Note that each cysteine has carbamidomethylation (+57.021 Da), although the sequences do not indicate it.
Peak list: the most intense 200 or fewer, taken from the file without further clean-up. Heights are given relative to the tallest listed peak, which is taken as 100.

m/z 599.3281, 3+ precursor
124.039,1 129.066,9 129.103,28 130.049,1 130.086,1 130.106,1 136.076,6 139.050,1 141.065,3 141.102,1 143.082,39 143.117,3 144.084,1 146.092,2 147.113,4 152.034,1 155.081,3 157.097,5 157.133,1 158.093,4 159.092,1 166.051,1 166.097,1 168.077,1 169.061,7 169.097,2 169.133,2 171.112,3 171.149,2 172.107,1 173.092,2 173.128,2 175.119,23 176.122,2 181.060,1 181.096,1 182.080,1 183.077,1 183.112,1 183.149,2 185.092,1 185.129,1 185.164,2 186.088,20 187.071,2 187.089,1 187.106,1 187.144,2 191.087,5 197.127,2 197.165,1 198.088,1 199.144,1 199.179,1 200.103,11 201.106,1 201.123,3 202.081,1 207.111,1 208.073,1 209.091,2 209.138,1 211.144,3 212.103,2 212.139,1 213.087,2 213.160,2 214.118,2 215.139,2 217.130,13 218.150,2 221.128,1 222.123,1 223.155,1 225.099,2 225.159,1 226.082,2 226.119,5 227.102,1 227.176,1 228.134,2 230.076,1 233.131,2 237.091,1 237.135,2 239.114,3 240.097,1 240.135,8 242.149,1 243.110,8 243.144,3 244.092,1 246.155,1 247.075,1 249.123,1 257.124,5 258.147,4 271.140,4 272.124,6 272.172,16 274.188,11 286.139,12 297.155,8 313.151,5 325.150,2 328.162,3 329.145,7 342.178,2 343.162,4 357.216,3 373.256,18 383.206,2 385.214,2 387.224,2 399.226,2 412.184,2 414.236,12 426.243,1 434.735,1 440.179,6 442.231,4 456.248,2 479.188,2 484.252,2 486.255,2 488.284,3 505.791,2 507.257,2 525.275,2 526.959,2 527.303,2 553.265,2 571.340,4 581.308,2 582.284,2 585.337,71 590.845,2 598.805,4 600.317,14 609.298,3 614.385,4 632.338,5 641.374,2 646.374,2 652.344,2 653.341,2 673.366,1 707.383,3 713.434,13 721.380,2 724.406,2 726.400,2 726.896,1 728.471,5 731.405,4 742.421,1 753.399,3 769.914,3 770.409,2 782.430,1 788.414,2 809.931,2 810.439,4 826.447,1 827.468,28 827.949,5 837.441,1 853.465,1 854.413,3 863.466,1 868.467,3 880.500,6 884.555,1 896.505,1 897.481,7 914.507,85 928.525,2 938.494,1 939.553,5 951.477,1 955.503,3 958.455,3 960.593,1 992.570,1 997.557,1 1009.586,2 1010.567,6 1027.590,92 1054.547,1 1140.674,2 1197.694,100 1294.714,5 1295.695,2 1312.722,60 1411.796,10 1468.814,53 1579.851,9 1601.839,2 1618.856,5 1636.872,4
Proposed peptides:
  AAGQGVN[Deamidated]GIISNKPDVVR: very strong, 99%
Modified residues: deamidation on N7 | Monoisotopic mass: 1794.9588 Da | Share of listed intensity explained: 70% | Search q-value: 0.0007 | Organism: Streptomyces rimosus | Observed mass: 1794.962 Da | Residues whose order the peaks leave open: none
Ion assignments: y1 175.119 | y2 274.188 | y3 373.256 | y4 488.284 | y5 585.337 | y6 713.434 | y6(2+) 357.216 | y7 827.468 | y7(2+) 414.236 | y8 914.507 | y9 1027.590 | y10 1140.674 | y11 1197.694 | y12 1312.722 | y13 1411.796 | y14 1468.814 | b2 143.082 | b3 200.103 | b4 328.162 | b6 484.252 | y1-NH3 158.093 | y8-NH3 897.481 | y9-H2O 1009.586 | y9-NH3 1010.567 | y9-NH3(2+) 505.791 | y12-H2O 1294.714 | y12-NH3 1295.695 | y14-NH3(2+) 726.400 | y15-NH3 1579.851 | y16-NH3 1636.872 | a3 172.107 | int. AG 129.066 | int. GV-CO 129.103 | int. GI-CO 143.117 | int. GV 157.097 | int. GI 171.112 | int. VV-CO 171.149 | int. IS-CO 173.128 | int. IS-H2O 183.112 | int. PD-CO 185.092 | int. GQ 186.088 | int. VV 199.144 | int. IS 201.123 | int. SN 202.081 | int. PD 213.087 | int. II 227.176 | int. GQG 243.110 | int. NK 243.144 | int. AGQ 257.124 | int. GVN[Deamidated] 272.124 | int. N[Deamidated]GI 286.139 | int. GVN[Deamidated]G 329.145 | int. GQGV 342.178 | int. N[Deamidated]GII 399.226 | int. GV-CO 13C 130.106 | b2 13C 144.084 | y1 13C 176.122 | int. GQ 13C 187.089 | b3 13C 201.106 | y14-NH3(2+) 13C 726.896

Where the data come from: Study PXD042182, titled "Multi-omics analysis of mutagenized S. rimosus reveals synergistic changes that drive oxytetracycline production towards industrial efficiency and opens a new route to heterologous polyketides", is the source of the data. The sample was obtained from Streptomyces rimosus subsp. rimosus. Sample conditions: material: cells. The protein sample was treated with trypsin for digestion. Instrument | Q Exactive HF. Processing: isotope clusters collapsed and converted to charge 1; other peaks left as measured.